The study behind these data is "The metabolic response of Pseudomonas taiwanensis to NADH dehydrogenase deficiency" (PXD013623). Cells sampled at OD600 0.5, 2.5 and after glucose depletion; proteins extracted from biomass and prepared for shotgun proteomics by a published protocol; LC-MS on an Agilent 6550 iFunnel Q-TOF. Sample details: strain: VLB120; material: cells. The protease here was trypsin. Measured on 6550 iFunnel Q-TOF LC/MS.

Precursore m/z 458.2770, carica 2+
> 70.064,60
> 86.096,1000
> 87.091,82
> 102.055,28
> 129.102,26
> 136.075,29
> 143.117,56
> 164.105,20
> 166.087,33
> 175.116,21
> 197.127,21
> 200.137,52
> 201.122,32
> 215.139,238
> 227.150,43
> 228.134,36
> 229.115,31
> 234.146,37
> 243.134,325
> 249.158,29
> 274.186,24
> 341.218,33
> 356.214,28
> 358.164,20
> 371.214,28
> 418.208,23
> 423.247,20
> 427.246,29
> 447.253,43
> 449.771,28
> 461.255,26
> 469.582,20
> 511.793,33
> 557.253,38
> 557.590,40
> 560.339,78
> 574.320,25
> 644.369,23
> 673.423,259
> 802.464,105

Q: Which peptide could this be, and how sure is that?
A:
1. IEILNVSK 98%

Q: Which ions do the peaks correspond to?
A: imm. L/I (86.096); imm. E (102.055); y1-H2O (129.102); internal LN-CO (200.137); a2 (215.139); internal LN (228.134); y2 (234.146); b2 (243.134); internal ILN (341.218); b3 (356.214); y4 (447.253); y5 (560.339); y6 (673.423); y7 (802.464)

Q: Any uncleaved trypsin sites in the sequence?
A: No missed sites.